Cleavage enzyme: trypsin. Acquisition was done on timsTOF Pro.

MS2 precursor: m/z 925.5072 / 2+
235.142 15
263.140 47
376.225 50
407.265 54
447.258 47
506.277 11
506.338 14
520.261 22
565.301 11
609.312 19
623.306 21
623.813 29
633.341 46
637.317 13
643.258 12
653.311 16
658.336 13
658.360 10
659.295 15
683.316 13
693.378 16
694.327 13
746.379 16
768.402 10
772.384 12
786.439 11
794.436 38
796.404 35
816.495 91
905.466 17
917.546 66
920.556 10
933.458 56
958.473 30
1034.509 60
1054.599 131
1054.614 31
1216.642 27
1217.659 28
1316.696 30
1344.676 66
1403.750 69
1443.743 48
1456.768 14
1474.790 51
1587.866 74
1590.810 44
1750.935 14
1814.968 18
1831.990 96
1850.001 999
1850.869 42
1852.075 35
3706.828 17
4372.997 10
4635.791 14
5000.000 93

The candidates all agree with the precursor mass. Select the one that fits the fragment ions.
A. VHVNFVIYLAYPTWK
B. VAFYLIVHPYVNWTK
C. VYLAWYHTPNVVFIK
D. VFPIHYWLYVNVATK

C, which is VYLAWYHTPNVVFIK. Totals of matched b and y ions: 1 for A, 1 for B, 22 for C and 2 for D.

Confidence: 99%
Peak annotations: 407.27 y3 | 506.34 y4 | 816.50 y7 | 917.55 y8 | 1054.60 y9 | 1217.66 y10 | 1403.75 y11 | 1474.79 y12 | 1587.87 y13 | 794.44 y13++ | 1750.94 y14 | 263.14 b2 | 376.23 b3 | 447.26 b4 | 633.34 b5 | 796.40 b6 | 933.46 b7 | 1034.51 b8 | 623.31 b10++ | 1344.68 b11 | 1443.74 b12 | 1590.81 b13 | 693.38 y11-H2O++ | 1456.77 y12-H2O | 235.14 a2 | 905.47 a7 | 1850.00 prec | 623.81 b10++ isotope